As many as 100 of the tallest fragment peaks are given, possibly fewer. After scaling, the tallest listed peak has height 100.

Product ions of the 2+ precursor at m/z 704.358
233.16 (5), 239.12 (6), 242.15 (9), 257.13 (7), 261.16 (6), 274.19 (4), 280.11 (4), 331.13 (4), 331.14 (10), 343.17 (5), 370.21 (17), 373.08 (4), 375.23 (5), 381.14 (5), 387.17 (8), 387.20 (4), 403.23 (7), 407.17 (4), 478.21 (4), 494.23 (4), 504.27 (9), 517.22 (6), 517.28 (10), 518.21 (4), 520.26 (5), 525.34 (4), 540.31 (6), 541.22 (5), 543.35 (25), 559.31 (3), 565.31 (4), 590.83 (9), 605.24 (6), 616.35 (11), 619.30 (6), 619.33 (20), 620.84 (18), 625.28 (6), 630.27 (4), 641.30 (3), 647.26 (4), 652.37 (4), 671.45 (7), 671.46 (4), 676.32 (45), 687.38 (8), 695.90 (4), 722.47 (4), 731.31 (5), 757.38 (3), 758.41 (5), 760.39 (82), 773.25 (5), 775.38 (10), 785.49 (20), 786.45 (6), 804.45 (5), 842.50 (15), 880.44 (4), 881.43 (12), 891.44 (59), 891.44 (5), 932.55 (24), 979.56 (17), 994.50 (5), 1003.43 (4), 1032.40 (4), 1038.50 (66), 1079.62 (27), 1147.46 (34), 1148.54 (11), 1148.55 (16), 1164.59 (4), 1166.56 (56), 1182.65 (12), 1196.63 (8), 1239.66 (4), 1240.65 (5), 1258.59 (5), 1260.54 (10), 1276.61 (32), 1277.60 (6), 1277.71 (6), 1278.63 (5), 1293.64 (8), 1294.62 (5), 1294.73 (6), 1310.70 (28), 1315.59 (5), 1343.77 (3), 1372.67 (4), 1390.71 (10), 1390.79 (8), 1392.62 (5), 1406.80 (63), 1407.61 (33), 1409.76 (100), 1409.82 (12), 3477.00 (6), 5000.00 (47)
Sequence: IQQFMGSNVEVR
Est. probability: 99%
Close rivals: -
Modifications: none
Elemental formula: C60H98N18O19S
Theoretical neutral mass: 1406.6976 Da
From protein: Uncharacterized protein (EDS130_LOCUS30926, A0A815E5G6)
Precursor neutral mass: 1406.701 Da
Residues whose order the peaks leave open: G6-S7, N8-V9, V11-R12
Fragment ions: 242.15 = b2+; 274.19 = y2+; 370.21 = b3+; 403.23 = y3+; 407.17 = QFM internal; 517.28 = b4+; 616.35 = y5+; 760.39 = y7+; 891.44 = y8+; 1038.50 = y9+; 1148.55 = y10-H2O+; 1166.56 = y10+; 1276.61 = y11-H2O+; 1277.60 = y11-NH3+; 1294.62 = y11+

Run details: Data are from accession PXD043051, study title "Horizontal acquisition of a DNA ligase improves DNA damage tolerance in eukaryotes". This sample is of Adineta vaga origin. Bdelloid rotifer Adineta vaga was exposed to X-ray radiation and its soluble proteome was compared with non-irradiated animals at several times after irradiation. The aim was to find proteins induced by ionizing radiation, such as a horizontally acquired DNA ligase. Recorded for this sample: material: whole animal soluble protein extract. Enzyme used for proteolysis: trypsin. The data come from timsTOF Pro.